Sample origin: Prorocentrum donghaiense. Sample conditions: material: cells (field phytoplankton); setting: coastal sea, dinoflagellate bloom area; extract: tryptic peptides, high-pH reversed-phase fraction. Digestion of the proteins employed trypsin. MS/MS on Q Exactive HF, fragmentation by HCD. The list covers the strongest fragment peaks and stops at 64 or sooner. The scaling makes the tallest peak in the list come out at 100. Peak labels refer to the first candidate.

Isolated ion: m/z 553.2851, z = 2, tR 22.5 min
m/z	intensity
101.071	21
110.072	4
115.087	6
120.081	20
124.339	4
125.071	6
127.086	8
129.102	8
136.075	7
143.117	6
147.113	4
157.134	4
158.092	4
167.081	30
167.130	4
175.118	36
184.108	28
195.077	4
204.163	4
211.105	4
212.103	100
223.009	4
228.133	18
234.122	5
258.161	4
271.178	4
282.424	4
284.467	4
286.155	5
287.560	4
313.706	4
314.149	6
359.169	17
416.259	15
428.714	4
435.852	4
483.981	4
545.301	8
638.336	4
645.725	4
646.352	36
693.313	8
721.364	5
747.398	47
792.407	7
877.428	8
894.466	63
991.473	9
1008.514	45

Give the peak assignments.
m/z 175.118: y1 +R
m/z 416.259: y3 +QI
m/z 545.301: y4 +E
m/z 646.352: y5 +T
m/z 747.398: y6 +T
m/z 894.466: y7 +F
m/z 1008.514: y8 +N
m/z 212.103: b2 +PN
m/z 359.169: b3 +F
m/z 158.092: y1-NH3
m/z 271.178: y2-NH3
m/z 877.428: y7-NH3
m/z 991.473: y8-NH3
m/z 195.077: b2-NH3
m/z 184.108: a2
m/z 101.071: Q immonium
m/z 120.081: F immonium

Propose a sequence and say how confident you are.
PNFTTEQIR - very strong, 99%